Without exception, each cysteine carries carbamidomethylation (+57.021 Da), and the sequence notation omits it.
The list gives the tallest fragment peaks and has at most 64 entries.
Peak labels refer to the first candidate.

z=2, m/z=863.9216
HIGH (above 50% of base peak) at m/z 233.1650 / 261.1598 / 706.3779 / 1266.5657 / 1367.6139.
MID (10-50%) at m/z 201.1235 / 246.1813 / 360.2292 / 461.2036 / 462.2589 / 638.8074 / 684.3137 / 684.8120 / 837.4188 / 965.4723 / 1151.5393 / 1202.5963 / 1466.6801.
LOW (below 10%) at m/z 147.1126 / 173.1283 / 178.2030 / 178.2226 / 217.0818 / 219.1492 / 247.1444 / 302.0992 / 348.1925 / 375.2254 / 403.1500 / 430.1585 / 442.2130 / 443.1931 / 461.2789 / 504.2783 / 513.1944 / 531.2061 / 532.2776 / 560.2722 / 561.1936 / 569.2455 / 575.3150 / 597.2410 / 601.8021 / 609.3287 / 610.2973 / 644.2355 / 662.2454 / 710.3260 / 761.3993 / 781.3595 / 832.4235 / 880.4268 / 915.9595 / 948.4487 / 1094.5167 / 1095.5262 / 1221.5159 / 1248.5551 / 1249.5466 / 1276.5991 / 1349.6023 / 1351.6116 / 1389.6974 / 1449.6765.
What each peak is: y1 (147.1126), int. VT-CO (173.1283), int. VT (201.1235), int. TN(deam) (217.0818), int. FV-CO (219.1492), a2 (233.1650), y2 (246.1813), int. FV (247.1444), b2 (261.1598), int. N(deam)GE (302.0992), int. FVT (348.1925), b3 (360.2292), y3 (375.2254), int. N(deam)GEQ (430.1585), int. PFSE (461.2036), b4 (461.2789), y4 (462.2589), int. PFSEV (560.2722), y5 (609.3287), y12++ (684.3137), y12++ 13C (684.8120), y6 (706.3779), y7 (837.4188), y8-NH3 (948.4487), y8 (965.4723), y9 (1094.5167), y9 13C (1095.5262), y10 (1151.5393), b11-NH3 (1248.5551), y11-NH3 (1249.5466), y11 (1266.5657), y12-H2O (1349.6023), y12 (1367.6139), y13 (1466.6801)
What it could be:
1) LFVTN(deam)GEQMPFSEVK [confident, 99%]
PTMs: deamidation on N5
Formula: C78H119N17O25S
Intensity explained: 80%
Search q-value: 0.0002
Order taken from the database: L1-F2

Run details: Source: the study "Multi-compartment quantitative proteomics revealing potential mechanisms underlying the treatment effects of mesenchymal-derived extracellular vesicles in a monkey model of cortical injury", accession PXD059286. Species sampled: Macaca mulatta. Conditions of this sample: material: depleted plasma; health: cortical injury of primary motor cortex; time: 14 days after injury (before second infusion). Cleaved with trypsin. Which instrument and fragmentation? Orbitrap Fusion Lumos and HCD.